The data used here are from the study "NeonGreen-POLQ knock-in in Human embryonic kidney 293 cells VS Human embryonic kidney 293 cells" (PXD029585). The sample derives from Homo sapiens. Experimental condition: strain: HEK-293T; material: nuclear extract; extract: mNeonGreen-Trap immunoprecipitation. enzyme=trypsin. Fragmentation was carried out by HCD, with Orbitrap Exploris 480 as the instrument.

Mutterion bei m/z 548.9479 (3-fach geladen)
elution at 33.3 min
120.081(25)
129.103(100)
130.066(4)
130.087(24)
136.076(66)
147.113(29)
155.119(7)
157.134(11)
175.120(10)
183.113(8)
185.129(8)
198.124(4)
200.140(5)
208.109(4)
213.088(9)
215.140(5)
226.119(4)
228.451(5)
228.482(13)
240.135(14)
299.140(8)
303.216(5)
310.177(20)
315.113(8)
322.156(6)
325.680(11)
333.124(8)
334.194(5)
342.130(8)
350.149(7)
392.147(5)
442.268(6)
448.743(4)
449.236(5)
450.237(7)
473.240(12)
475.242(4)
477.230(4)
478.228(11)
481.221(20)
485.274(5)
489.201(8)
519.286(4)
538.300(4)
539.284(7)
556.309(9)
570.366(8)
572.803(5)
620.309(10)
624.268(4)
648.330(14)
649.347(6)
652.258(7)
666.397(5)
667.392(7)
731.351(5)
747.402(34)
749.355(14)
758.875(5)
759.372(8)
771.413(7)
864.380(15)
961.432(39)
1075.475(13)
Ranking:
1. KALEKNPDEFYYK (prob. 99%)
Mods: none
Calculated mass: 1643.8195 Da
Share of listed intensity explained: 66%
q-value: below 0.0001
Taxon: Homo sapiens
Measured neutral mass: 1643.822 Da
Interpreted peaks: 147.11: y1; 310.18: y2; 473.24: y3; 620.31: y4; 749.36: y5; 864.38: y6; 961.43: y7; 481.22: y7++; 1075.48: y8; 758.88: y12++; 200.14: b2; 442.27: b4; 570.37: b5; 448.74: b8++; 129.10: y1-H2O; 130.09: y1-NH3; 731.35: y5-H2O; 183.11: b2-NH3; 666.40: b6-H2O; 334.19: b6-NH3++; 157.13: internal AL-CO; 185.13: internal AL; 213.09: internal PD; 342.13: internal PDE; 392.15: internal DEF; 485.27: internal LEKN; 489.20: internal PDEF; 120.08: imm(F); 136.08: imm(Y); 759.37: y12++ 13C